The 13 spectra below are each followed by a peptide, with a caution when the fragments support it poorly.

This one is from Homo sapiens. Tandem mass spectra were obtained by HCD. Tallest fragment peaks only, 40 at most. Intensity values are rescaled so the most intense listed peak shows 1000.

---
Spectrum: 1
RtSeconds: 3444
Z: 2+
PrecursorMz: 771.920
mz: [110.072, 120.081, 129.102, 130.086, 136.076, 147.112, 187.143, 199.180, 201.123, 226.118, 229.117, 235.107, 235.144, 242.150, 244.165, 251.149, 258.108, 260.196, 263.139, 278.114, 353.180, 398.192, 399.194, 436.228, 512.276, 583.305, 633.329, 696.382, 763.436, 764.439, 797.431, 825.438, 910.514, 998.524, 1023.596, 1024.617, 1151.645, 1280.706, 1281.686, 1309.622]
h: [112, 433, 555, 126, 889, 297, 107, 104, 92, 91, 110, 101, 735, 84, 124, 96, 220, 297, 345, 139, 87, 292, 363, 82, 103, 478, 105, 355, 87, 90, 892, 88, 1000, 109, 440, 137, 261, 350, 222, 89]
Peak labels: 436.228 = y3 +NRF; 583.305 = y4 +F; 696.382 = y5 +L; 797.431 = y6 +T; 910.514 = y7 +L; 1023.596 = y8 +L; 1151.645 = y9 +Q; 1280.706 = y10 +E; 263.139 = b2 +YV; 633.329 = b5 +EQL; 235.144 = a2; 201.123 = int VE-CO; 229.117 = int VE; 242.150 = int QL; 258.108 = int EQ; 120.081 = imm F; 136.076 = imm Y
Interpretation: YVEQLLTLFNRF
Match confidence: 99%
Calculated monoisotopic mass: 1541.8242 Da
Intensity explained: 64%
Protein match: Cullin-5 (CUL5, Q93034)

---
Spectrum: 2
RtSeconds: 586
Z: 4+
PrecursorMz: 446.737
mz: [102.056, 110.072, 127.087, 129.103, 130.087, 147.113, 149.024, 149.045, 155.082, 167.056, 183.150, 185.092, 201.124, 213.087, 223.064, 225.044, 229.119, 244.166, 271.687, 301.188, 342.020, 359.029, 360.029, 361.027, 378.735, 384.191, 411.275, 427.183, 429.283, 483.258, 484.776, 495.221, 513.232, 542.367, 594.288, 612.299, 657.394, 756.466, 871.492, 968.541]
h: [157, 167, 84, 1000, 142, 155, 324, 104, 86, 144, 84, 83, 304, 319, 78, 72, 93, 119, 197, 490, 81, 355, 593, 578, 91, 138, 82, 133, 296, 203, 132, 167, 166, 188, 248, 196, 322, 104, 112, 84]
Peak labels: 147.113 = y1 +K; 244.166 = y2 +P; 301.188 = y3 +G; 429.283 = y4 +K; 542.367 = y5 +I; 271.687 = y5(2+); 657.394 = y6 +D; 756.466 = y7 +V; 378.735 = y7(2+); 871.492 = y8 +D; 968.541 = y9 +P; 484.776 = y9(2+); 129.103 = y1-H2O; 130.087 = y1-NH3; 411.275 = y4-H2O; 427.183 = int PDVD; 102.056 = imm E
Interpretation: (+43.01)-VEGEMKVPDVDIKGPK
Match confidence: 99%
Calculated monoisotopic mass: 1782.9186 Da
Intensity explained: 45%
Protein match: Neuroblast differentiation-associated protein AHNAK (AHNAK, Q09666)

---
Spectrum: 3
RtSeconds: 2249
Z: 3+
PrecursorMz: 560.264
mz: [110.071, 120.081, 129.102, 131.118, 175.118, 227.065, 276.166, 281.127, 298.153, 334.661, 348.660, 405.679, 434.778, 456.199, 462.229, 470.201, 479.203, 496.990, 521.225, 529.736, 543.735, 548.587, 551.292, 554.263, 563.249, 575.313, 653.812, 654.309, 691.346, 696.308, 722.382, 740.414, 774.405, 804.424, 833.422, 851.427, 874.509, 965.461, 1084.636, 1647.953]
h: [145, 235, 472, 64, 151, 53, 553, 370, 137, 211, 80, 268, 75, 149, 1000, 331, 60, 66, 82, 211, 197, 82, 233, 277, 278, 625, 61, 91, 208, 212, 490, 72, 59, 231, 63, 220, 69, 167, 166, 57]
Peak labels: 175.118 = y1 +R; 276.166 = y2 +T; 462.229 = y4 +GE; 575.313 = y5 +I; 722.382 = y6 +F; 851.427 = y7 +E; 965.461 = y8 +N; 653.812 = y11(2+) +FGH; 479.203 = b8(2+); 227.065 = b2-H2O; 696.308 = b6-H2O; 348.660 = b6-H2O(2+); 405.679 = b7-H2O(2+); 470.201 = b8-H2O(2+); 543.735 = b9-H2O(2+); 554.263 = precursor-H2O(3+); 456.199 = int FGHN; 110.071 = imm H; 120.081 = imm F; 654.309 = y11(2+) isotope
Interpretation: EDKFGHNEFIGETR
Match confidence: 99%
Calculated monoisotopic mass: 1677.7747 Da
Intensity explained: 63%
Protein match: Rabphilin-3A (RPH3A, Q9Y2J0)

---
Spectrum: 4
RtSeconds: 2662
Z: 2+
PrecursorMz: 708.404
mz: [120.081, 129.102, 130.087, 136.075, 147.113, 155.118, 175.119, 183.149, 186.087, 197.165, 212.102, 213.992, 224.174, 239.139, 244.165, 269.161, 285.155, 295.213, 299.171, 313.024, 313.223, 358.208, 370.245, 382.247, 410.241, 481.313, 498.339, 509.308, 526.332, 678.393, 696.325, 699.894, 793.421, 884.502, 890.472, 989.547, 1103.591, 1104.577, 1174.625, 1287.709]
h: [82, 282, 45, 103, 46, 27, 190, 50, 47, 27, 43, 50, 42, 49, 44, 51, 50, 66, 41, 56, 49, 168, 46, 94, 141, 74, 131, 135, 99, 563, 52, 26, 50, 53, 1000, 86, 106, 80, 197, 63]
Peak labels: 175.119 = y1 +R; 678.393 = y6; 793.421 = y7 +D; 890.472 = y8 +P; 989.547 = y9 +V; 1103.591 = y10 +N; 1174.625 = y11 +A; 1287.709 = y12 +L; 313.223 = b3 +KLA; 526.332 = b5 +NV; 370.245 = y3-NH3; 224.174 = b2-H2O; 295.213 = b3-H2O; 410.241 = b4-NH3; 509.308 = b5-NH3; 498.339 = a5; 699.894 = precursor-NH3(2+); 186.087 = int AN; 285.155 = int ANV; 299.171 = int LAN; 120.081 = imm F
Interpretation: KLANVPDGSFLVR
Match confidence: 99%
Calculated monoisotopic mass: 1414.7932 Da
Intensity explained: 70%
Protein match: Suppressor of cytokine signaling 6 (SOCS6, O14544)

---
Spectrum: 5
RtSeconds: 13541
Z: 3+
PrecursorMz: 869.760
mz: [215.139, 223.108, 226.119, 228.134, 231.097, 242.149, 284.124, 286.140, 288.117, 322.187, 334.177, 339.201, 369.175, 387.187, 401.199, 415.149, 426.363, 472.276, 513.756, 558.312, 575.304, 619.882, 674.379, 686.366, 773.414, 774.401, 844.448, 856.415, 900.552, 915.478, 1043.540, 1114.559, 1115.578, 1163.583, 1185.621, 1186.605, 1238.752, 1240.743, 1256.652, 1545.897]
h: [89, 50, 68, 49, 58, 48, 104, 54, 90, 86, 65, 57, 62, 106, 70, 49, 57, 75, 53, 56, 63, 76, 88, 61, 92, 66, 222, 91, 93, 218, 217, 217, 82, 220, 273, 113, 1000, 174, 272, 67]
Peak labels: 322.187 = y2 +FR; 558.312 = y4 +HV; 686.366 = y5 +Q; 773.414 = y6 +S; 844.448 = y7 +A; 915.478 = y8 +A; 1043.540 = y9 +Q; 1114.559 = y10 +A; 1185.621 = y11 +A; 1256.652 = y12 +A; 513.756 = y9-NH3(2+)
Interpretation: LYSDTELQQC(+57.02)LAAAQAASQHVFR
Match confidence: 90%
Calculated monoisotopic mass: 2606.2547 Da
Intensity explained: 35%
Protein match: Exosome complex component RRP46 (EXOSC5, Q9NQT4)

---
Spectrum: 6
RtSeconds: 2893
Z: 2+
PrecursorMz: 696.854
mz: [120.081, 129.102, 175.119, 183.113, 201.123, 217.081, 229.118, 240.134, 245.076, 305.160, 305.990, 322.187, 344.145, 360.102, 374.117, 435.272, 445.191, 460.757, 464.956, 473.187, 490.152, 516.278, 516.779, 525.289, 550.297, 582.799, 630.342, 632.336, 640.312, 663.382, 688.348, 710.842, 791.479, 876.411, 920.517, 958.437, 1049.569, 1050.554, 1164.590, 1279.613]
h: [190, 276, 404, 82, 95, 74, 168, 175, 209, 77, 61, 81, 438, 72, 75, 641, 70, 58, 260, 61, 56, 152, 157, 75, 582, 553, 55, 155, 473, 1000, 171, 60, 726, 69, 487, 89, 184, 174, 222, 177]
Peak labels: 175.119 = y1 +R; 322.187 = y2 +F; 435.272 = y3 +L; 550.297 = y4 +D; 663.382 = y5 +L; 791.479 = y6 +K; 920.517 = y7 +E; 1049.569 = y8 +E; 525.289 = y8(2+); 1164.590 = y9 +D; 582.799 = y9(2+); 1279.613 = y10 +D; 640.312 = y10(2+); 229.118 = b2 +LD; 344.145 = b3 +D; 473.187 = b4 +E; 958.437 = b8; 305.160 = y2-NH3; 516.278 = y8-H2O(2+); 201.123 = a2; 445.191 = a4; 688.348 = precursor-NH3(2+); 217.081 = int DE-CO; 245.076 = int DE; 360.102 = int DDE; 374.117 = int DEE; 120.081 = imm F; 516.779 = y8-H2O(2+) isotope
Interpretation: LDDEEKLDLFR
Match confidence: 99%
Calculated monoisotopic mass: 1391.6933 Da
Intensity explained: 84%
Protein match: Unconventional myosin-VI (MYO6, Q9UM54)

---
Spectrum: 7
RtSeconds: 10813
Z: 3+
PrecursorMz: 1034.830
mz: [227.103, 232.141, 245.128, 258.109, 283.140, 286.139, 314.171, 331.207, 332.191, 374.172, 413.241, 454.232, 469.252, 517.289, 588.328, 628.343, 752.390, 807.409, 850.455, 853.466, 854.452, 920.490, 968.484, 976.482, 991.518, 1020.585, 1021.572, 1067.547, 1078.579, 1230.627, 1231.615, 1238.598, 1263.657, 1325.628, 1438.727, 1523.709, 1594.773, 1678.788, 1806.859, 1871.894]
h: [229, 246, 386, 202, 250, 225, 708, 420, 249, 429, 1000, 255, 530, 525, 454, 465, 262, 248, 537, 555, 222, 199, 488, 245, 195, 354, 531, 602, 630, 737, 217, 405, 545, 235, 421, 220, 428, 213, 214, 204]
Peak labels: 332.191 = y3 +NAK; 469.252 = y4 +H; 853.466 = y8; 968.484 = y9 +D; 1067.547 = y10 +V; 1230.627 = y11 +Y; 1678.788 = y14 +FN(+0.98)W; 1806.859 = y15 +Q; 413.241 = b4; 286.139 = int GVE; 314.171 = int VVD; 454.232 = int PEVQ
Interpretation: VVVDVSQEDPEVQFN(+0.98)WYVDGVEVHNAK
Match confidence: 80%
Alternatives: VVVDVSQEDPEVQ(+0.98)FNWYVDGVEVHNAK (10%)
Protein match: Immunoglobulin heavy constant gamma 4 (IGHG4, P01861)

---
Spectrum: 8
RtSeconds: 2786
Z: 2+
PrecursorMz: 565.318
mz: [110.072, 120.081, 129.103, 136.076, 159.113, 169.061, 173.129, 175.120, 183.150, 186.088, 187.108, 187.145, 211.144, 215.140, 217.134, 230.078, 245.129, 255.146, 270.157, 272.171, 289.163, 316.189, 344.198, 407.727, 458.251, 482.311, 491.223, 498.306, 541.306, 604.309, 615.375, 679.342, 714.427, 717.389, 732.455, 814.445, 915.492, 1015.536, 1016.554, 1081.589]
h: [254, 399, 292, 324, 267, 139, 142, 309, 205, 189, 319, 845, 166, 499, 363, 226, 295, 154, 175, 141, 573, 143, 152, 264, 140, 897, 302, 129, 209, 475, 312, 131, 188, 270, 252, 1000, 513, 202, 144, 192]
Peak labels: 175.120 = y1 +R; 289.163 = y2 +N; 491.223 = y4 +SD; 604.309 = y5 +L; 717.389 = y6 +L; 814.445 = y7 +P; 407.727 = y7(2+); 915.492 = y8 +T; 458.251 = y8(2+); 215.140 = b2 +TI; 316.189 = b3 +T; 187.145 = a2; 183.150 = int PL-CO; 211.144 = int PL; 230.078 = int DN
Interpretation: TITPLLSDNR
Match confidence: 99%
Calculated monoisotopic mass: 1128.6139 Da
Intensity explained: 49%
Protein match: Beta-arrestin-2 (ARRB2, P32121)

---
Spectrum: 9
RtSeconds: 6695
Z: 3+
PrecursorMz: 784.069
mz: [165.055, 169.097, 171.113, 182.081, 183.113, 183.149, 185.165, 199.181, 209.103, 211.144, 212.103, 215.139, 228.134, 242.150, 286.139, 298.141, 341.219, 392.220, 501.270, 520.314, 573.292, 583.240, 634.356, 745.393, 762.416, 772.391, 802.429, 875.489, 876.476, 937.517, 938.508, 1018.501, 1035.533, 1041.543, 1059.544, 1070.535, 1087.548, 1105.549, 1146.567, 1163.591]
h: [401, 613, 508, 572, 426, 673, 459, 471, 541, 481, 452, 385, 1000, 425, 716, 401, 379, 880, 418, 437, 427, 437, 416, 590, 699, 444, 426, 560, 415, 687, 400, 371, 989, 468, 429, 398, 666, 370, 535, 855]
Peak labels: 182.081 = y1 +Y; 392.220 = y3 +PL; 520.314 = y4 +K; 634.356 = y5 +N; 762.416 = y6 +Q; 875.489 = y7 +I; 1035.533 = y8 +C(+57.02); 1163.591 = y9 +Q; 745.393 = y12(2+) +NLV; 286.139 = b3 +GDL; 1087.548 = b10; 1018.501 = y8-NH3; 583.240 = b6-NH3; 1059.544 = a10; 183.149 = int PL-CO; 211.144 = int PL; 228.134 = int LN; 242.150 = int IQ; 341.219 = int LNL
Interpretation: GDLENAFLNLVQC(+57.02)IQNKPLY at M+1
Match confidence: 90%
Calculated monoisotopic mass: 2348.1835 Da
Intensity explained: 55%
Protein match: Annexin A2 (ANXA2, P07355)

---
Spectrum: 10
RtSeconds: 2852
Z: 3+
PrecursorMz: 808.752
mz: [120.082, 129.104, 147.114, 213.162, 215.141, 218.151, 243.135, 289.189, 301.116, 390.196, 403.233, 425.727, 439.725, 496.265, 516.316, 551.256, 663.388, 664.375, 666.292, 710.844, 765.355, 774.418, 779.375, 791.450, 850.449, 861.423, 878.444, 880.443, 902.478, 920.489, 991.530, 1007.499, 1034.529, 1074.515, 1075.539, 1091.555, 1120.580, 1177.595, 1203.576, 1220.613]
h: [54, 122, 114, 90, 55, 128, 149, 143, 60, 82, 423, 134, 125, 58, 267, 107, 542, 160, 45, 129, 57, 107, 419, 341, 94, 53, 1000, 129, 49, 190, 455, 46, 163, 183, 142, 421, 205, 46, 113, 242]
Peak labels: 147.114 = y1 +K; 218.151 = y2 +A; 289.189 = y3 +A; 403.233 = y4 +N; 516.316 = y5 +I; 663.388 = y6 +F; 791.450 = y7 +Q; 920.489 = y8 +E; 1034.529 = y9 +N; 1220.613 = y11 +EG; 1091.555 = b9; 129.104 = y1-H2O; 774.418 = y7-NH3; 902.478 = y8-H2O; 1203.576 = y11-NH3; 213.162 = int VL; 215.141 = int IE-CO; 243.135 = int IE; 301.116 = int EGN; 120.082 = imm F
Interpretation: (+43.01)-RLGEHNIEVLEGNEQFINAAK
Match confidence: 99%
Calculated monoisotopic mass: 2423.2193 Da
Intensity explained: 51%

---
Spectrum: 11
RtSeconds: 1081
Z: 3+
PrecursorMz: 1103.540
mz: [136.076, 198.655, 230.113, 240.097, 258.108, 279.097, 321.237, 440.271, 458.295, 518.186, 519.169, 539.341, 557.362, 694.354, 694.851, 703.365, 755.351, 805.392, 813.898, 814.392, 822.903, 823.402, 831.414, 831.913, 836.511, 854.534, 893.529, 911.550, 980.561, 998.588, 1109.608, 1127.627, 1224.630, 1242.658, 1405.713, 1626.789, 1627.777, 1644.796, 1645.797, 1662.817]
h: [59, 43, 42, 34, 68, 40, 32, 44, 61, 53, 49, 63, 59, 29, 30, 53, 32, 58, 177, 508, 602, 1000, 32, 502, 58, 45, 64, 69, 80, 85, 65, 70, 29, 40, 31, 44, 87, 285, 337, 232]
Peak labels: 440.271 = y3 +HRK; 539.341 = y4 +V; 836.511 = y7 +PSI; 893.529 = y8 +G; 980.561 = y9 +S; 1109.608 = y10 +E; 1224.630 = y11 +D; 694.354 = y12(2+) +Y; 1644.796 = y14 +QE; 822.903 = y14(2+); 1626.789 = y14-H2O; 1627.777 = y14-NH3; 813.898 = y14-H2O(2+); 814.392 = y14-NH3(2+); 230.113 = int QE-CO; 240.097 = int QE-H2O; 258.108 = int QE; 279.097 = int YD; 136.076 = imm Y; 694.851 = y12(2+) isotope; 823.402 = y14(2+) isotope; 1645.797 = y14 isotope
Interpretation: (+43.01)-LASLSTFQQMWISKQEYDESGPSIVHRK
Match confidence: 90%
Calculated monoisotopic mass: 3307.6296 Da
Intensity explained: 71%

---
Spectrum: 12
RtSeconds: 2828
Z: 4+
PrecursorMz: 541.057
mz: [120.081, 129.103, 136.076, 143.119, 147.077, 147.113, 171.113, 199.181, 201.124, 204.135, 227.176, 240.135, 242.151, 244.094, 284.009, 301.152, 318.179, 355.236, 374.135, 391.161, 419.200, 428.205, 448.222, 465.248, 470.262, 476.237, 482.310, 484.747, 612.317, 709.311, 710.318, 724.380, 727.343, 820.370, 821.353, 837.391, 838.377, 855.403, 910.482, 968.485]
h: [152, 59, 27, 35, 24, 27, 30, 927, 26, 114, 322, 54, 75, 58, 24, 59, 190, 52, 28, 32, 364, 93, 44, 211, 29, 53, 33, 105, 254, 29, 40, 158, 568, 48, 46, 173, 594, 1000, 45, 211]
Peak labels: 147.113 = y1 +K; 204.135 = y2 +G; 318.179 = y3 +N; 465.248 = y4 +F; 612.317 = y5 +F; 727.343 = y6 +D; 855.403 = y7 +Q; 428.205 = y7(2+); 968.485 = y8 +L; 484.747 = y8(2+); 129.103 = y1-H2O; 301.152 = y3-NH3; 448.222 = y4-NH3; 710.318 = y6-NH3; 837.391 = y7-H2O; 838.377 = y7-NH3; 419.200 = y7-H2O(2+); 476.237 = y8-NH3(2+); 199.181 = int LL-CO; 227.176 = int LL; 242.151 = int LQ; 244.094 = int QD; 355.236 = int LLQ; 391.161 = int QDF; 470.262 = int LLQD; 120.081 = imm F
Interpretation: (+42.01)-STRIPKVQKLLQDFFNGK
Match confidence: 90%
Calculated monoisotopic mass: 2160.2055 Da
Intensity explained: 91%
Protein match: Heat shock 70 kDa protein 6 (HSPA6, P17066)

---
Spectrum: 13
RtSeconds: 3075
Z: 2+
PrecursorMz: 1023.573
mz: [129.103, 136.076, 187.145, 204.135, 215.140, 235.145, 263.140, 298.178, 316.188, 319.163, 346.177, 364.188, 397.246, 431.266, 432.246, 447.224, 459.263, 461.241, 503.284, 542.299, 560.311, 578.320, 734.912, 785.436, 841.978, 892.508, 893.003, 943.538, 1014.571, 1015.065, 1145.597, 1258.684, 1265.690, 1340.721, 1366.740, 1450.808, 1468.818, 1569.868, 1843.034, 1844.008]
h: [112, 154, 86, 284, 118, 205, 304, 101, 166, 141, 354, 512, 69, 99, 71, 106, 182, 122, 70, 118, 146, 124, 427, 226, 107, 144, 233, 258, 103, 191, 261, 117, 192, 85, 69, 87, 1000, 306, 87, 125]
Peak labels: 943.538 = y8; 1145.597 = y10 +SD; 1258.684 = y11 +L; 1468.818 = y13 +PL; 734.912 = y13(2+); 1569.868 = y14 +T; 785.436 = y14(2+); 841.978 = y15(2+) +I; 892.508 = y16(2+) +T; 263.140 = b2 +VY; 364.188 = b3 +T; 578.320 = b5 +IT; 1844.008 = b16; 1450.808 = y13-H2O; 346.177 = b3-H2O; 459.263 = b4-H2O; 560.311 = b5-H2O; 235.145 = a2; 1014.571 = precursor-H2O(2+); 1015.065 = precursor-NH3(2+); 187.145 = int TI-CO; 215.140 = int TI; 298.178 = int TIT-H2O; 316.188 = int TIT; 136.076 = imm Y; 893.003 = y16(2+) isotope
Interpretation: VYTITPLLSDNREKRGLA
Match confidence: 90%
Calculated monoisotopic mass: 2045.1269 Da
Intensity explained: 79%
Protein match: Beta-arrestin-2 (ARRB2, P32121)